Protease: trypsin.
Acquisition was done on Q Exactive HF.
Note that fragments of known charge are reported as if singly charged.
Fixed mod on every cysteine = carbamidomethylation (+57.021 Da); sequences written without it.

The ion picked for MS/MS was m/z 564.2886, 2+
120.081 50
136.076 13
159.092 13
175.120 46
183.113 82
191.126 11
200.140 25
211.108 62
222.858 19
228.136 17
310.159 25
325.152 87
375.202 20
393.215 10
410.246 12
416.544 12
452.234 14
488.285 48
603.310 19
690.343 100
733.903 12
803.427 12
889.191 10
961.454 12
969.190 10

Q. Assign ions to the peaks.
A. 175.120 -> y1 +R; 375.202 -> y3 +AE; 488.285 -> y4 +L; 603.310 -> y5 +D; 690.343 -> y6 +S; 803.427 -> y7 +I; 211.108 -> b2 +[-17.0265]-QV; 325.152 -> b3 +N; 393.215 -> y7-H2O++; 183.113 -> a2; 200.140 -> int. NI-CO; 228.136 -> int. NI

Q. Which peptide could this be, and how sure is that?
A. [-17.0265]-QVNISDLAER
Probability: 99%
Competing matches: n/a